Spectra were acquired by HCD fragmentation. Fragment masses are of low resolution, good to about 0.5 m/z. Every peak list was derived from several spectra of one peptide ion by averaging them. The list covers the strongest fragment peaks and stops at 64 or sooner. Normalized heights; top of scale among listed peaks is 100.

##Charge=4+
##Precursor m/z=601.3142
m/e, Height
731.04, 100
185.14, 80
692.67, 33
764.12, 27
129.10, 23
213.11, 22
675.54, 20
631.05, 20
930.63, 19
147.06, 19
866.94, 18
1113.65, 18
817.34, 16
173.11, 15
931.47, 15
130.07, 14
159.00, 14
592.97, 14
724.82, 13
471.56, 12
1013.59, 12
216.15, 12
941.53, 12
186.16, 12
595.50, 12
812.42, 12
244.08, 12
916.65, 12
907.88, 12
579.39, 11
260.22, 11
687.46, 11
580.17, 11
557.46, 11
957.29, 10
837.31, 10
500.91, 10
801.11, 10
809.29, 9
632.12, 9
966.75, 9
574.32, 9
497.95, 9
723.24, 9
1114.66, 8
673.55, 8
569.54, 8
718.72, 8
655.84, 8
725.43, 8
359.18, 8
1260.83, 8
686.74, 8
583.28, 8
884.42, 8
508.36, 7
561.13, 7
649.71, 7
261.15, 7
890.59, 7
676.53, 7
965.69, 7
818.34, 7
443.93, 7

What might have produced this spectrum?
LVDGASKDGWLFTAEHTQSVLK
How sure: 99%

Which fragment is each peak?
129.10 [y1-H2O] | 147.06 [y1] | 159.00 [immonium W] | 185.14 [a2] | 213.11 [b2] | 260.22 [y2] | 359.18 [y3] | 471.56 [y8²⁺] | 557.46 [y10²⁺ or y5-NH3] | 574.32 [y5] | 631.05 [y11²⁺] | 649.71 [y17³⁺] | 673.55 [y18³⁺] | 675.54 [y6] | 676.53 [y6+i] | 692.67 [y19³⁺] | 731.04 [y20³⁺] | 764.12 [y21³⁺] | 809.29 [y14²⁺] | 812.42 [y7] | 930.63 [y16²⁺] | 941.53 [y8] | 1013.59 [b19-H2O²⁺] | 1113.65 [y10] | 1114.66 [y10+i] | 1260.83 [y11]

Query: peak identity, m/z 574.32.
m/z 574.32 is identified as y5, representing the last 5 residues (QSVLK), charge 1+.

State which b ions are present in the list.
b2.

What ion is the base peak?
The signal at m/z 731.04 is annotated y20³⁺: the last 20 residues (DGASKDGWLFTAEHTQSVLK), charge 3+.